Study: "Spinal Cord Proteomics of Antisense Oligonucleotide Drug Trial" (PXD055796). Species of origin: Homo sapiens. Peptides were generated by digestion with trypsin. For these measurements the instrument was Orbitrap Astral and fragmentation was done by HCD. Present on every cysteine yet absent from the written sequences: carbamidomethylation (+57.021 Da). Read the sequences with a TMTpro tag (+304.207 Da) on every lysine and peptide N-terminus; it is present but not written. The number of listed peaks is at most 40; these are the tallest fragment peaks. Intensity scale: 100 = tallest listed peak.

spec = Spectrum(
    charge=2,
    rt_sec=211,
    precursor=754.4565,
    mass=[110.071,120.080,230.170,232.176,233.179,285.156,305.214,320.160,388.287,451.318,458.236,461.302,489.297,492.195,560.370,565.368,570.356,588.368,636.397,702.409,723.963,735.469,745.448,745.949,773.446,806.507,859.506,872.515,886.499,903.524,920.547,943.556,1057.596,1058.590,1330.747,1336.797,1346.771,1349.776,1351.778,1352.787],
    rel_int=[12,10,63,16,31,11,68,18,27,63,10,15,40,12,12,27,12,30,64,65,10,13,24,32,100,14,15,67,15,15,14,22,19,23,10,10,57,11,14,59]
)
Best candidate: PSVNAVANK
P(correct): 99%
PTMs: only the fixed ones
Molecular formula: C54[13C]14H116N14[15N]4O19
Monoisotopic mass: 1506.9015 Da
Matched intensity: 65%
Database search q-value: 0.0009
Neutral mass: 1506.898 Da
Assigned peaks:
- internal VNA, 285.156
- intact tag, 305.214
- y(1), 451.318
- a(2), 461.302
- b(2), 489.297
- a(3), 560.370
- y(2), 565.368
- b(3)-H2O, 570.356
- b(3), 588.368
- y(3), 636.397
- b(4), 702.409
- y(4), 735.469
- prec-H2O^2, 745.448
- prec-NH3^2, 745.949
- b(5), 773.446
- y(5), 806.507
- b(6), 872.515
- y(6)-NH3, 903.524
- y(6), 920.547
- b(7), 943.556
- b(8), 1057.596
- b(8) iso1, 1058.590